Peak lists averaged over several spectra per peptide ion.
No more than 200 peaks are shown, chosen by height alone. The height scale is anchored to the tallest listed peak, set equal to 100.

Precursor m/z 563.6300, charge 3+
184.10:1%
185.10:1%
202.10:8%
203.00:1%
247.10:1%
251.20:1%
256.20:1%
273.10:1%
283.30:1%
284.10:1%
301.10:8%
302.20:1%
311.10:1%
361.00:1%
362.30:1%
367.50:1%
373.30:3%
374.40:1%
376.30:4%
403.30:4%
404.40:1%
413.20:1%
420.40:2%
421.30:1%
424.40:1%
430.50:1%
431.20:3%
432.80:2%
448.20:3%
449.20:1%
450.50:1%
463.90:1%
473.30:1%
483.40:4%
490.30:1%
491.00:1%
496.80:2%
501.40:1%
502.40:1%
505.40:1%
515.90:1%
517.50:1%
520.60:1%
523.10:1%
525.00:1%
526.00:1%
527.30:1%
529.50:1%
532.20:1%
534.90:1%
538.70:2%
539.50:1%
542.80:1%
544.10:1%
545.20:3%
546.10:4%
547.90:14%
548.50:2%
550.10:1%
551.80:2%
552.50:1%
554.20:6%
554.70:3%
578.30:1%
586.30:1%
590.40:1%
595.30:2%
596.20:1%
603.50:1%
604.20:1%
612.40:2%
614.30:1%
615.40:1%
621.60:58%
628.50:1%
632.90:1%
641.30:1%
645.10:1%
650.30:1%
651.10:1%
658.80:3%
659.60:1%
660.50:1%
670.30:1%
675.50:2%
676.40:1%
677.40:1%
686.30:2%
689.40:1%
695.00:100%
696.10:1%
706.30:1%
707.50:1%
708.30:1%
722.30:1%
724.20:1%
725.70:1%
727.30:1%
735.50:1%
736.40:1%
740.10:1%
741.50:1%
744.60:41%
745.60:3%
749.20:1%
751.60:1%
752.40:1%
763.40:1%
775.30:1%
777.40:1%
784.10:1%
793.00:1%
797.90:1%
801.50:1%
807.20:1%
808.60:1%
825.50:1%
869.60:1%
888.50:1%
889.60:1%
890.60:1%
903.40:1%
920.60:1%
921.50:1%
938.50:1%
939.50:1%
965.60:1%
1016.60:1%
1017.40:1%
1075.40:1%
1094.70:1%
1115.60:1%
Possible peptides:
- SNVFFETLHLQPTR (0.99)
Modifications: none
Chemical formula: C77H117N21O22
Bonds covered: 7 of 13
Taxon: Schizosaccharomyces pombe
Peak annotations: b2 202.10, b3 301.10, y3 373.30, y3 13C 374.40, y6++ 376.30, b4-NH3 431.20, y7++ 432.80, b4 448.20, b4 13C 449.20, y12+++ 496.80, y9++ 547.90, b5 595.30, b5 13C 596.20, y10++ 621.60, b11++ 658.80, y11++ 695.00, y12++ 744.60

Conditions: The sample material stems from Schizosaccharomyces pombe. The spectra were recorded with CID fragmentation. Fragments were measured at unit resolution, so match them within 0.5 m/z.